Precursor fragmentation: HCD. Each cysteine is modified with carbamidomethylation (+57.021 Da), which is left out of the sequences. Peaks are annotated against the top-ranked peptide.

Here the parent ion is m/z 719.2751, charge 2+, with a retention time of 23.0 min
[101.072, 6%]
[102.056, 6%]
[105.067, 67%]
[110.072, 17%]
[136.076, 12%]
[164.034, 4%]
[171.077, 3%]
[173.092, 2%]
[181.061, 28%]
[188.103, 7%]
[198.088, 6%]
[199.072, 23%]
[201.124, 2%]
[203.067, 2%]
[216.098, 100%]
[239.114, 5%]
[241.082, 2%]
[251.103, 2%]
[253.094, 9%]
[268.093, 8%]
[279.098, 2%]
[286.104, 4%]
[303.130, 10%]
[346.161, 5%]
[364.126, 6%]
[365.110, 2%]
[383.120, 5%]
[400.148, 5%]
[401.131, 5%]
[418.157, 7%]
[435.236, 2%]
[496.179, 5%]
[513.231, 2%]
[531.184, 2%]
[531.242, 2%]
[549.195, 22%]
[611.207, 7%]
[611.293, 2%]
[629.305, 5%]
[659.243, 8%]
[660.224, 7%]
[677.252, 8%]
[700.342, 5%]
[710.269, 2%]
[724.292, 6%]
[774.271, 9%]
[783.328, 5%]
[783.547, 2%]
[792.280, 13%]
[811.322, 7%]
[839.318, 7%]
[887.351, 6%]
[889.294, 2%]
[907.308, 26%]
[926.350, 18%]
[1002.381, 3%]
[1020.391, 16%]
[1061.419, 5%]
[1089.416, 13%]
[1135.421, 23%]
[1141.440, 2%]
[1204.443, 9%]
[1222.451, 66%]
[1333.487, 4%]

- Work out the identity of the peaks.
  549.195: y4; 677.252: y5 +Q; 792.280: y6 +D; 907.308: y7 +D; 1020.391: y8 +L; 1135.421: y9 +D; 1222.451: y10 +S; 216.098: b2 +SQ; 303.130: b3 +S; 418.157: b4 +D; 531.242: b5 +L; 1141.440: b10; 279.098: y2-H2O; 531.184: y4-H2O; 659.243: y5-H2O; 660.224: y5-NH3; 774.271: y6-H2O; 889.294: y7-H2O; 1002.381: y8-H2O; 1204.443: y10-H2O; 1333.487: y11-NH3; 198.088: b2-H2O; 199.072: b2-NH3; 286.104: b3-NH3; 400.148: b4-H2O; 401.131: b4-NH3; 513.231: b5-H2O; 188.103: a2; 710.269: precursor-H2O++; 203.067: int(SD); 253.094: int(HD); 496.179: int(DDQH); 101.072: imm Q; 110.072: imm H; 136.076: imm Y

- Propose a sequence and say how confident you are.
  1) SQSDLDDQHDYD	99%

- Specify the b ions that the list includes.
  b2, b3, b4, b5 and b10.

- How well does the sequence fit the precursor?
  Referenced to the computed m/z of 719.2737, the error is +2.0 ppm.